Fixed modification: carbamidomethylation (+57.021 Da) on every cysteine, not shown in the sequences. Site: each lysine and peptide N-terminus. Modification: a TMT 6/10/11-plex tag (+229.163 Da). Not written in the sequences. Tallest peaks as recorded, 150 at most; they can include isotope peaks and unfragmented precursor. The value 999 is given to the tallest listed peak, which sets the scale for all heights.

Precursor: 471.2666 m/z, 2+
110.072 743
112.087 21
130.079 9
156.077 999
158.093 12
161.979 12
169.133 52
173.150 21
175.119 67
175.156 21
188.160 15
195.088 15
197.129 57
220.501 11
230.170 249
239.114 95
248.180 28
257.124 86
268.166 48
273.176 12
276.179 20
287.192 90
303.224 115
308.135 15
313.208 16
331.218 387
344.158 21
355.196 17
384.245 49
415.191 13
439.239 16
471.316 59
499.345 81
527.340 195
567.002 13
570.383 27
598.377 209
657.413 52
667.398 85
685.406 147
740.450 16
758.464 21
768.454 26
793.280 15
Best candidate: TPVASTH
Estimated confidence: firm
Alternatives: none in contention
Mods: only the fixed ones; Chemical formula: C38[13C]4H69N10[15N]O13; Calculated mass: 940.5181 Da; Mass error: +0.6 ppm; Explained intensity: 86%; Bond coverage: 5 of 6; Protein match: MAP/microtubule affinity-regulating kinase 3 (MARK3, P27448); Location: 536-542; Species: Homo sapiens; Measured neutral mass: 940.519 Da; Specificity: one end was not made by the enzyme
Explained peaks: 110.072 imm H, 156.077 y1, 169.133 int PV-CO, 197.129 int PV, 230.170 intact tag, 239.114 y2-H2O, 257.124 y2, 268.166 int PVA, 303.224 a1, 331.218 b1, 344.158 y3, 355.196 int PVAS, 415.191 y4, 499.345 a3, 527.340 b3, 570.383 a4, 598.377 b4, 657.413 a5, 667.398 b5-H2O, 685.406 b5

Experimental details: This sample is of Homo sapiens origin. The sample: material: lysate mix of HEK293, K-562, HepG2 cells and placenta; method: kinobeads pull-down, TMT labelled. Digested with trypsin.